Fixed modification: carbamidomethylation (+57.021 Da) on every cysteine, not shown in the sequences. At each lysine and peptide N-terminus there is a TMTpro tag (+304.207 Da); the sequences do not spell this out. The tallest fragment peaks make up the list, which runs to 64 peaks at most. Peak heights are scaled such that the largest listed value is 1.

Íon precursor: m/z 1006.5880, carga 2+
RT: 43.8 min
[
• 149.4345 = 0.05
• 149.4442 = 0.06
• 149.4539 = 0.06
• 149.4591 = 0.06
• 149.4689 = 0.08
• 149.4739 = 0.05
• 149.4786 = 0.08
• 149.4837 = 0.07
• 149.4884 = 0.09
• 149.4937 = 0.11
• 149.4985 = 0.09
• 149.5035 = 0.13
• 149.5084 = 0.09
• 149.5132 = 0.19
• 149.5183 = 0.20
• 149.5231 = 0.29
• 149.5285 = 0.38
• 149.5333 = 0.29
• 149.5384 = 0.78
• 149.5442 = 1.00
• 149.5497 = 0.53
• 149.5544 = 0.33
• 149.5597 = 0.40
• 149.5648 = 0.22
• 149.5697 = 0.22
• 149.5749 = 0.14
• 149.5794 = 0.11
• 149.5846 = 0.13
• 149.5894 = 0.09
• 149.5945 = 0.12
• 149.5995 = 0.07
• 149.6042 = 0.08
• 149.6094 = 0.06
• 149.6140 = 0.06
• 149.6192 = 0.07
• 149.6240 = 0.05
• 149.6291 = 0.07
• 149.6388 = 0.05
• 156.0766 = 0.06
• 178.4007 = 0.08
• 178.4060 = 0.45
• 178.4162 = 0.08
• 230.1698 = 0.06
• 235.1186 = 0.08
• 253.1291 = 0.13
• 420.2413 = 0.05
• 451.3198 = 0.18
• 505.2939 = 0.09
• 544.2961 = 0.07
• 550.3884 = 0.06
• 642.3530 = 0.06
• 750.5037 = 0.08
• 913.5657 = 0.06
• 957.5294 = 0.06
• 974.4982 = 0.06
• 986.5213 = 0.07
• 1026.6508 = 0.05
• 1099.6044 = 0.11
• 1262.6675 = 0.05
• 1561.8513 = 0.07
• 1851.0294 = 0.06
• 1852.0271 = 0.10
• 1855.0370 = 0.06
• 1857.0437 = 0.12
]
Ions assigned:
451.3198 → y1
505.2939 → b2
550.3884 → y2
642.3530 → b3
750.5037 → y4
913.5657 → y5
986.5213 → b7
1026.6508 → y6
1099.6044 → b8
1262.6675 → b9
1561.8513 → b12
Potential peptides: {"AEHSGTVLYSLVK": 0.90}
Molecular formula: C79[13C]14H152N18[15N]4O26
Monoisotopic mass: 2011.1599 Da
Share of listed intensity explained: 9%
Cleavages seen: 7 of 12
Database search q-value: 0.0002
Species: Homo sapiens
Neutral mass: 2011.161 Da

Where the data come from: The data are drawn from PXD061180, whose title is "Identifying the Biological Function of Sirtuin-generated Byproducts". Taxon: Homo sapiens. Sample conditions: strain: HCT116; material: cell lysate; extract: soluble fraction after 48-58 °C heat gradient; multiplexed treatments: water control, O-acetyl-ADP-ribose, ADP-ribose, nicotinamide, NAD, AMP (1 mM each). Cleaved with trypsin. Spectra from Orbitrap Fusion Lumos, fragmentation method HCD.